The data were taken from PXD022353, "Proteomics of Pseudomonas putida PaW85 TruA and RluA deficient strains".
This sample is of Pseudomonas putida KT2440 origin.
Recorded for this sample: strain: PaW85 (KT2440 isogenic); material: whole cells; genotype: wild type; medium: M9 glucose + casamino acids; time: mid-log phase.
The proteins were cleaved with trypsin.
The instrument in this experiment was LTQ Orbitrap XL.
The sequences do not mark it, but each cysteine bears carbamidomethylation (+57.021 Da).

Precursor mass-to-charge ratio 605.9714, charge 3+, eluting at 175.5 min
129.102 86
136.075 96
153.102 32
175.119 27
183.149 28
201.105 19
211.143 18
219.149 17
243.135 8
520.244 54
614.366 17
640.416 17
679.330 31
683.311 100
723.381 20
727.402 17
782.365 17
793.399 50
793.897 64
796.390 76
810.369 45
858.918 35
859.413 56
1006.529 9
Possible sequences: {"GRFGFNMPILYSGNSR": "90%"}
Modified residues: none
Theoretical neutral mass: 1814.8886 Da
Precursor mass error: +2.1 ppm
Share of listed intensity explained: 51%
Bond coverage: 6 of 15
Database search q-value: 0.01
From protein: 2-ketoaldonate reductase / hydroxypyruvate/glyoxylate reductase (ghrB, Q88NF1)
Species: Pseudomonas putida
Interpreted peaks: 683.311 y(6)+, 136.075 immonium Y, 796.390 y(7)+, 520.244 y(5)+, 810.369 b(7)+, 679.330 b(6)+, 183.149 internal PI-CO, 175.119 y(1)+, 211.143 internal PI, 1006.529 y(9)+